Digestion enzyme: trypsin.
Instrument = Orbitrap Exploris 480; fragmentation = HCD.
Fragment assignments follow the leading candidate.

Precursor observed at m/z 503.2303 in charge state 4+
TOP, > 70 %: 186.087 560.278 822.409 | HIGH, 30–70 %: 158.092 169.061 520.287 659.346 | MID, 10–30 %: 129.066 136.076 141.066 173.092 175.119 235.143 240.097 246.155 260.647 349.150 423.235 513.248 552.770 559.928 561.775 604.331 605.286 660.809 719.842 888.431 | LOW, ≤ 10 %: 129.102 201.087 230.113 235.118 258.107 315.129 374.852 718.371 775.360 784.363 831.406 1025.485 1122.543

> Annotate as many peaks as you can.
158.092 is a2+; 169.061 is b2-NH3+; 173.092 is internal AE-CO; 175.119 is y1+; 186.087 is b2+; 201.087 is internal AE; 230.113 is internal TQ; 235.118 is internal PH; 240.097 is internal EQ-H2O; 258.107 is internal EQ; 260.647 is y4++; 315.129 is b3+; 374.852 is y10+++; 423.235 is y3+; 513.248 is y9++; 520.287 is y4+; 552.770 is y10-H2O++; 561.775 is y10++; 605.286 is y11++; 660.809 is y12-NH3++; 719.842 is y13++; 775.360 is y14-H2O++; 784.363 is y14++; 831.406 is y7+; 888.431 is y8+; 1025.485 is y9+; 1122.543 is y10+

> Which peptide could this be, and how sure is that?
1. NAEQETQSPHGSSHPFTR (prob. 0.99)